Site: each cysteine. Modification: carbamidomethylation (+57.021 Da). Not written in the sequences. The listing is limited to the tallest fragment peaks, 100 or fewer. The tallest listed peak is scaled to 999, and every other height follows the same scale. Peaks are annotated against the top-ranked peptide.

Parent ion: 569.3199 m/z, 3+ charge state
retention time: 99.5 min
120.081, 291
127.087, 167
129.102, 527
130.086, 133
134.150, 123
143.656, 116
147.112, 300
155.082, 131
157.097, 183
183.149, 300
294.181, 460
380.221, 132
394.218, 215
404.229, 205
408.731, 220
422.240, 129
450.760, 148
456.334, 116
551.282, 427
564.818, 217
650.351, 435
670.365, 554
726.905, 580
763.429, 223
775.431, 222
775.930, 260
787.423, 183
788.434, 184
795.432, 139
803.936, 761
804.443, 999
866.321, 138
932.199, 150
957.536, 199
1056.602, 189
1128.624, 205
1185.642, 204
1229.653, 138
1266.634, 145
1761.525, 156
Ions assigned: 147.11 = y1, 294.18 = y2, 422.24 = y3, 551.28 = y4, 650.35 = y5, 763.43 = y6, 670.37 = y10 2+, 726.91 = y11 2+, 775.43 = y12 2+, 803.94 = y13 2+, 157.10 = b2, 1056.60 = b9, 130.09 = y1-NH3, 404.23 = y3-H2O, 795.43 = y13-NH3 2+, 129.10 = a2, 127.09 = GP-CO internal, 155.08 = GP internal, 787.42 = PLFRCL internal, 120.08 = immonium F, 775.93 = y12 2+ isotope, 804.44 = y13 2+ isotope
Match: VGPLFRCLLVEQFK
Probability: 0.99
Alternatives: none
Calculated monoisotopic mass: 1704.9385 Da | Mass error: -0.4 ppm | Intensity explained: 71% | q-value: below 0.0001 | Organism: Trichoplusia ni | Precursor neutral mass: 1704.938 Da

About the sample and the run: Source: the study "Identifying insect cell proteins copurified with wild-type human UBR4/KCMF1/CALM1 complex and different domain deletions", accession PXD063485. Organism: Trichoplusia ni. The sample: strain: High Five cells; material: purified recombinant human UBR4/KCMF1/CALM1 complex with copurified insect proteins; extract: HisTrap affinity and size-exclusion purification. Protein digestion was performed with trypsin. These are HCD spectra acquired on Orbitrap Exploris 480.